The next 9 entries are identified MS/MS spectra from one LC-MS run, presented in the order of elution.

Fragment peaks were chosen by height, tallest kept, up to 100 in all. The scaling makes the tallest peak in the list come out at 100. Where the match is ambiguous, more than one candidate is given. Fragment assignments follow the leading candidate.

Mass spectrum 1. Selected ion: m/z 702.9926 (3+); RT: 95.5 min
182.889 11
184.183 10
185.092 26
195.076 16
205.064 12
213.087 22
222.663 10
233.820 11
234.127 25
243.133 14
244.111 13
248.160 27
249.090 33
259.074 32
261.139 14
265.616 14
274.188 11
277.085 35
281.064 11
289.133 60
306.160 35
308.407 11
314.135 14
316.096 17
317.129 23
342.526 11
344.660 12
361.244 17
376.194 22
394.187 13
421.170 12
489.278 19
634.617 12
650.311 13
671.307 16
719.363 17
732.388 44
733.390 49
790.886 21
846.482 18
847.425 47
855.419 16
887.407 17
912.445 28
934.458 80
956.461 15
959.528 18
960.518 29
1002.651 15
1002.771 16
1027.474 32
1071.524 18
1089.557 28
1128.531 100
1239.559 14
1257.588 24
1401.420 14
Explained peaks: 376.194 [y3 +SNR] | 489.278 [y4 +I] | 719.363 [y6 +TE] | 847.425 [y8 +GA] | 934.458 [y9 +S] | 1071.524 [y10 +H] | 1128.531 [y11 +G] | 887.407 [y17^2+] | 1239.559 [y12-NH3] | 855.419 [y17-CH4SO^2+] | 306.160 [a2]
Match: WFEGM[Oxidation]LAQGHSGATEISNR
Estimated probability: 90%
Molecular formula: C90H135N27O30S; Monoisotopic mass: 2105.9589 Da; Backbone bonds with an ion: 8 of 18; From protein: magnesium chelatase (CT1955, H2VFJ5)

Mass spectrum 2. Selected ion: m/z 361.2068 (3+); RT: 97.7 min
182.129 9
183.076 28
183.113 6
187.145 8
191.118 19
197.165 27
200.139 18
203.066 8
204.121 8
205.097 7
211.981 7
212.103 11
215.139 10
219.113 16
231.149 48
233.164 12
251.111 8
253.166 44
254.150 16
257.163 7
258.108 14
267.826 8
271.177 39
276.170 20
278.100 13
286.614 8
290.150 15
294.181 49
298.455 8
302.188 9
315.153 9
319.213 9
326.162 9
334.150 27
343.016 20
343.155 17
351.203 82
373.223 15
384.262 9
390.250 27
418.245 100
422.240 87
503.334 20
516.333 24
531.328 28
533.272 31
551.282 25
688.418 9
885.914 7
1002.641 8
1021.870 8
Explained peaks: 294.181 [y2 +FK] | 351.203 [y3 +G] | 422.240 [y4 +A] | 551.282 [y5 +E] | 200.139 [b2 +KA] | 271.177 [b3 +A] | 418.245 [b4 +F] | 531.328 [b5 +L] | 276.170 [y2-H2O] | 533.272 [y5-H2O] | 182.129 [b2-H2O] | 183.113 [b2-NH3] | 253.166 [b3-H2O] | 254.150 [b3-NH3] | 257.163 [b5-H2O^2+] | 390.250 [a4] | 503.334 [a5] | 191.118 [internal AF-CO] | 205.097 [internal GF] | 219.113 [internal AF] | 258.108 [internal EAG] | 290.150 [internal AAF]
Match: KAAFLEAGFK
Estimated probability: 99%
Molecular formula: C52H80N12O13; Monoisotopic mass: 1080.5968 Da; Backbone bonds with an ion: 7 of 9; From protein: Glutamate-1-semialdehyde 2,1-aminomutase (hemL, Q8KAQ7)

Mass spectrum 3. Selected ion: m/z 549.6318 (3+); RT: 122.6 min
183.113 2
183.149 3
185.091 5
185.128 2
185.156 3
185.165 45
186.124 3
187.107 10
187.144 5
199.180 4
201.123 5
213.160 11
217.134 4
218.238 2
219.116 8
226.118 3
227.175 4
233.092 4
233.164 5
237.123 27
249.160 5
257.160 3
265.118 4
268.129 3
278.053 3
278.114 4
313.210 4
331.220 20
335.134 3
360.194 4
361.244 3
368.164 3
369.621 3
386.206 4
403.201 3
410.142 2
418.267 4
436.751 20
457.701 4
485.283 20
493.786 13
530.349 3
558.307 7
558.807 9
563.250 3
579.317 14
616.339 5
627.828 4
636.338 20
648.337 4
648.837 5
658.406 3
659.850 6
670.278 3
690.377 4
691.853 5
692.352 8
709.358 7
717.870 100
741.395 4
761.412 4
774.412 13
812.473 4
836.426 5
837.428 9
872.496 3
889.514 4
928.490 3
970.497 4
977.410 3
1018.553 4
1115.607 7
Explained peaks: 331.220 [y2 +RR] | 872.496 [y7] | 436.751 [y7^2+] | 579.317 [y10^2+ +GLD] | 636.338 [y11^2+ +N] | 717.870 [y12^2+ +Y] | 774.412 [y13^2+ +I] | 213.160 [b2 +VI] | 313.210 [y2-H2O] | 741.395 [y6-H2O] | 970.497 [y8-NH3] | 627.828 [y11-NH3^2+] | 709.358 [y12-NH3^2+] | 185.165 [a2] | 185.128 [internal IA] | 278.114 [internal YN] | 335.134 [internal YNG]
Match: VIYNGLDIAELDRR
Estimated probability: 90%
Molecular formula: C72H119N21O23; Monoisotopic mass: 1645.8788 Da; Backbone bonds with an ion: 6 of 13; From protein: Glycosyl transferase (CT0226, Q8KFU5)

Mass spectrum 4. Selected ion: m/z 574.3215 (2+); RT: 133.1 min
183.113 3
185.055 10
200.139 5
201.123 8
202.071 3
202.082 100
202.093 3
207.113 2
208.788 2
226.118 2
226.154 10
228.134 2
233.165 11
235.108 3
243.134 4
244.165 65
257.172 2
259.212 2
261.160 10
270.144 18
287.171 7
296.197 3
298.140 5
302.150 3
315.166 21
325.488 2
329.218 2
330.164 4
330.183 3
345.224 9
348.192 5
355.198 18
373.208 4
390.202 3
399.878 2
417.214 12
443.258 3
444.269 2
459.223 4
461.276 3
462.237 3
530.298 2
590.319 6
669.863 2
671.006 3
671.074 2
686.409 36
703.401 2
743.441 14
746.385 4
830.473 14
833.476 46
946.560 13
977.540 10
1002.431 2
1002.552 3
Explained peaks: 244.165 [y2 +PK] | 373.208 [y3 +E] | 686.409 [y6 +LSL] | 833.476 [y7 +F] | 946.560 [y8 +I] | 202.082 [b2 +SN] | 315.166 [b3 +I] | 462.237 [b4 +F] | 226.154 [y2-H2O] | 355.198 [y3-H2O] | 185.055 [b2-NH3] | 298.140 [b3-NH3] | 183.113 [internal LS-H2O] | 200.139 [internal NI-CO] | 201.123 [internal LS] | 228.134 [internal NI] | 233.165 [internal IF-CO] | 243.134 [internal LE] | 261.160 [internal IF] | 330.164 [internal SLE] | 330.183 [internal FLS-H2O] | 348.192 [internal FLS] | 461.276 [internal IFLS]
Match: SNIFLSLEPK
Estimated probability: 99%
Molecular formula: C53H86N12O16; Monoisotopic mass: 1146.6285 Da; Backbone bonds with an ion: 5 of 9; From protein: Cytosol non-specific dipeptidase (pepD, Q8KDJ2)

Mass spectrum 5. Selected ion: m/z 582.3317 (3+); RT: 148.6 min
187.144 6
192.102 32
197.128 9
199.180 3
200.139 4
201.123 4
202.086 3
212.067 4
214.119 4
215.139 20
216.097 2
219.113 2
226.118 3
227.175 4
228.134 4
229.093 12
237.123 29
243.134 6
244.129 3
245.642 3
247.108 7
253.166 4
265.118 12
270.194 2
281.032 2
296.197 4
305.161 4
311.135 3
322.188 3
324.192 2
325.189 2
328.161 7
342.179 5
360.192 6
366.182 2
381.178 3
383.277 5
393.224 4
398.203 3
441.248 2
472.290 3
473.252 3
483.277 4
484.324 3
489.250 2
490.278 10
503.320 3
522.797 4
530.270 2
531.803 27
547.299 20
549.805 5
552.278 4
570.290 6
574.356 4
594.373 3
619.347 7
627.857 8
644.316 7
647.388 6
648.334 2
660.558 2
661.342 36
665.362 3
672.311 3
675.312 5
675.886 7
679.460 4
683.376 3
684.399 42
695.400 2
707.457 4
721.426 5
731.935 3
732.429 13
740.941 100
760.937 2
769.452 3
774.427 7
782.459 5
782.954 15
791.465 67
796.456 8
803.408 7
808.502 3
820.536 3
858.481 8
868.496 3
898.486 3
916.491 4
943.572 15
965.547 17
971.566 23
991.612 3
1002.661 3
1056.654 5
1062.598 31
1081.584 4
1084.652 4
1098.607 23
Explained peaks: 322.188 [y2 +FR] | 393.224 [y3 +A] | 490.278 [y4 +P] | 245.642 [y4^2+] | 547.299 [y5 +G] | 661.342 [y6 +N] | 774.427 [y7 +L] | 1098.607 [y11] | 549.805 [y11^2+] | 627.857 [y12^2+ +R] | 684.399 [y13^2+ +L] | 740.941 [y14^2+ +I] | 791.465 [y15^2+ +T] | 265.118 [b2 +YT] | 647.388 [b5 +ILR] | 858.481 [b8 +PGG] | 971.566 [b9 +L] | 1084.652 [b10 +L] | 305.161 [y2-NH3] | 473.252 [y4-NH3] | 530.270 [y5-NH3] | 644.316 [y6-NH3] | 1081.584 [y11-NH3] | 675.886 [y13-NH3^2+] | 732.429 [y14-NH3^2+] | 782.459 [y15-H2O^2+] | 782.954 [y15-NH3^2+] | 247.108 [b2-H2O] | 360.192 [b3-H2O] | 237.123 [a2] | 943.572 [a9] | 1056.654 [a10] | 187.144 [internal TI-CO] | 197.128 [internal TI-H2O] | 199.180 [internal IL-CO] | 200.139 [internal LN-CO] | 215.139 [internal TI] | 219.113 [internal AF] | 226.118 [internal GPA] | 227.175 [internal IL] | 228.134 [internal LN] | 270.194 [internal LR] | 325.189 [internal PGGL] | 383.277 [internal ILR] | 484.324 [internal TILR]
Match: YTILRPGGLLNGPAFR
Estimated probability: 99%
Molecular formula: C81H129N23O20; Monoisotopic mass: 1743.9784 Da; Backbone bonds with an ion: 12 of 15; From protein: NAD(P)-binding domain-containing protein (CT1076, Q8KDH4)
Probable co-eluting peptide: ELVNNLPPFFADKIK (3+), giving 243.134 [b2] | 503.320 [y4] | 570.290 [b5] | 574.356 [y5] | 683.376 [b6] | 721.426 [y6] | 868.496 [y7] | 965.547 [y8] | 1062.598 [y9]

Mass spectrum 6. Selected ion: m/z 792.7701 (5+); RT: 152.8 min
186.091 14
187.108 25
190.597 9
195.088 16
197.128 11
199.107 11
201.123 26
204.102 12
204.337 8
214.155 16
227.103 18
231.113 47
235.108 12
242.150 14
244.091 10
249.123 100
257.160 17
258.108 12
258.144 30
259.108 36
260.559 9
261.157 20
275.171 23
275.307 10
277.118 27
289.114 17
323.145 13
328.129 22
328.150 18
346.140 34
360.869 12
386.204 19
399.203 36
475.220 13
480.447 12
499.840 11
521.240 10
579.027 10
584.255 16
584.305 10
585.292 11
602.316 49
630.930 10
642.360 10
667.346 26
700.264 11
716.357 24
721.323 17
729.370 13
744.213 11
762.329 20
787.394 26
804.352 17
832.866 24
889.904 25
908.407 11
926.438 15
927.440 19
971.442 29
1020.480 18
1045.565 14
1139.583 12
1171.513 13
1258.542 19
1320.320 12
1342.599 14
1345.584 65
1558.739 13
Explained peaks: 275.171 [y2 +QK] | 602.316 [y5 +PTE] | 716.357 [y6 +N] | 787.394 [y7 +A] | 804.352 [y14^2+] | 832.866 [y15^2+ +G] | 1020.480 [y18^2+ +VYL] | 277.118 [b2 +EF] | 257.160 [y2-H2O] | 258.144 [y2-NH3] | 386.204 [y3-H2O] | 584.305 [y5-H2O] | 585.292 [y5-NH3] | 259.108 [b2-H2O] | 346.140 [b3-H2O] | 249.123 [a2] | 289.114 [internal SSN] | 323.145 [internal GHQ] | 328.150 [internal PTE] | 584.255 [internal PEELD]
Match: EFSVSSNMWRPEELDIVYLGHQESDSHANPTEQK
Estimated probability: 90%
Molecular formula: C171H255N47O60S; Monoisotopic mass: 3958.8068 Da; Backbone bonds with an ion: 8 of 33; From protein: Uncharacterized protein (CT1900, Q8KB89)

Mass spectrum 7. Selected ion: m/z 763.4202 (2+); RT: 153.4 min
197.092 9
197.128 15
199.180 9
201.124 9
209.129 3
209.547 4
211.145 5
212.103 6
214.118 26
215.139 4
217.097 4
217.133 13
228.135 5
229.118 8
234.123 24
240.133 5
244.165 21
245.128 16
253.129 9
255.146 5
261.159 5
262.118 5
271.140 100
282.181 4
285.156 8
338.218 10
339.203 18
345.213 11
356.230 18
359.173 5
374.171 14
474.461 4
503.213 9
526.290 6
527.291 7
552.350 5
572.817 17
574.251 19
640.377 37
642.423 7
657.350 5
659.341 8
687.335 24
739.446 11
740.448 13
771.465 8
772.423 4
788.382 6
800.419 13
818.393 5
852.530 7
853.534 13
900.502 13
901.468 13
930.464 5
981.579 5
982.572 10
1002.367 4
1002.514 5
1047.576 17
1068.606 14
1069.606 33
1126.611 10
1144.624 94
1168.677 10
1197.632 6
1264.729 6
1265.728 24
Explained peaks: 640.377 [y6] | 739.446 [y7 +V] | 852.530 [y8 +L] | 981.579 [y9 +E] | 1068.606 [y10 +S] | 1264.729 [y12 +PV] | 262.118 [b2 +NF] | 359.173 [b3 +P] | 255.146 [y2-NH3] | 234.123 [a2]
Match: NFPVSELVPLASPR
Estimated probability: 90%
Molecular formula: C70H112N18O20; Monoisotopic mass: 1524.8300 Da; Backbone bonds with an ion: 7 of 13; From protein: Aspartate-semialdehyde dehydrogenase (asd, Q8KB62)

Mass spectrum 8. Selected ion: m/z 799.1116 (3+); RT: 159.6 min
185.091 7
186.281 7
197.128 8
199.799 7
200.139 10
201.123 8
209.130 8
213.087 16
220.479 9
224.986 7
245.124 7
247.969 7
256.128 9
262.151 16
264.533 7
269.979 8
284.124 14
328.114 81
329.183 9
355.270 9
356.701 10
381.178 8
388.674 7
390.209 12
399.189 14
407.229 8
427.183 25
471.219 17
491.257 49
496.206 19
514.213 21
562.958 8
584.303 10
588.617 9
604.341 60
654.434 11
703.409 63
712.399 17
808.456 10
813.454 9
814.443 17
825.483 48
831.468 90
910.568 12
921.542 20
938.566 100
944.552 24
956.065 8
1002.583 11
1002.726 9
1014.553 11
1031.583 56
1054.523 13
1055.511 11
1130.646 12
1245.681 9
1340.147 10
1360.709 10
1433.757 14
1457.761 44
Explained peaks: 262.151 [y2 +SR] | 390.209 [y3 +Q] | 491.257 [y4 +T] | 604.341 [y5 +L] | 703.409 [y6 +V] | 831.468 [y7 +Q] | 944.552 [y8 +I] | 1031.583 [y9 +S] | 1130.646 [y10 +V] | 1245.681 [y11 +D] | 1360.709 [y12 +D] | 1457.761 [y13 +P] | 355.270 [b3 +KLI] | 712.399 [b6 +ENN] | 356.701 [b6^2+] | 825.483 [b7 +L] | 938.566 [b8 +I] | 245.124 [y2-NH3] | 813.454 [y7-H2O] | 814.443 [y7-NH3] | 407.229 [y7-H2O^2+] | 1014.553 [y9-NH3] | 808.456 [b7-NH3] | 921.542 [b8-NH3] | 1433.757 [b13-H2O] | 910.568 [a8] | 185.091 [internal PD-CO] | 201.123 [internal SI] | 213.087 [internal PD] | 328.114 [internal PDD] | 329.183 [internal SIQ] | 427.183 [internal PDDV] | 471.219 [internal IENN] | 514.213 [internal PDDVS]
Match: KLIENNLIPDDVSIQVLTQSR
Estimated probability: 99%
Molecular formula: C104H179N29O35; Monoisotopic mass: 2394.3118 Da; Backbone bonds with an ion: 15 of 20; From protein: 2-isopropylmalate synthase (leuA-2, Q8KAP9)

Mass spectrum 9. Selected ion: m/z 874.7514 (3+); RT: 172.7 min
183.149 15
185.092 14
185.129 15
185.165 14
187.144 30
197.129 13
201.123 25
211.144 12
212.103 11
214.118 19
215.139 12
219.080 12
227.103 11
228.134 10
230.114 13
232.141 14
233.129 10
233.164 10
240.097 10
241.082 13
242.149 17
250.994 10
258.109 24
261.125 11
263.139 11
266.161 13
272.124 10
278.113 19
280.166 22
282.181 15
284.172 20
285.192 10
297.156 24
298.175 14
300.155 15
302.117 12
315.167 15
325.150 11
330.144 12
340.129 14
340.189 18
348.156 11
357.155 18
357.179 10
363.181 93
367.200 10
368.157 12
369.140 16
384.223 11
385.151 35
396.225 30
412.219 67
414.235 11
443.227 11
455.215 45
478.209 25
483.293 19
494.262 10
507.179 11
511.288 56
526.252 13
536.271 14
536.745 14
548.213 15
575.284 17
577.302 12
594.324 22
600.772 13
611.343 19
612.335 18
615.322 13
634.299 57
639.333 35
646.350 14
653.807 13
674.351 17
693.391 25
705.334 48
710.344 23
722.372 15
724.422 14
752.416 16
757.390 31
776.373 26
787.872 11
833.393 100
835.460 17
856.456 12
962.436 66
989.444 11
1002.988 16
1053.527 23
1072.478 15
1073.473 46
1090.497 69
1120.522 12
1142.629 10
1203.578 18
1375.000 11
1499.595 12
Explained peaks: 232.141 [y2 +GR] | 363.181 [y3 +M] | 478.209 [y4 +D] | 634.299 [y6 +GV] | 705.334 [y7 +A] | 776.373 [y8 +A] | 833.393 [y9 +G] | 962.436 [y10 +E] | 1090.497 [y11 +Q] | 1203.578 [y12 +I] | 211.144 [b2 +IP] | 340.189 [b3 +E] | 639.333 [b6 +LDA] | 752.416 [b7 +L] | 1072.478 [y11-H2O] | 1073.473 [y11-NH3] | 536.745 [y11-H2O^2+] | 835.460 [b8-H2O] | 1053.527 [b10-H2O] | 183.149 [a2] | 611.343 [a6] | 724.422 [a7] | 228.134 [internal AGV] | 240.097 [internal EGA-H2O] | 258.109 [internal EGA] | 272.124 [internal GVD] | 300.155 [internal LDA] | 455.215 [internal PELD] | 526.252 [internal PELDA]
Match: IPELDALTMSYNAIQEGAAGVDMGR
Estimated probability: 90%
Molecular formula: C111H180N30O39S2; Monoisotopic mass: 2621.2465 Da; Backbone bonds with an ion: 14 of 24; From protein: Uncharacterized protein (CT1773, Q8KBL3)

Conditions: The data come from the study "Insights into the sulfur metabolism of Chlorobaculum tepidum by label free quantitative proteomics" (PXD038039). Taxonomy: Chlorobaculum tepidum TLS. Sample conditions: material: whole cell lysate; time: 40 hours post incubation. Proteins were proteolysed with trypsin. Fragmentation method: HCD.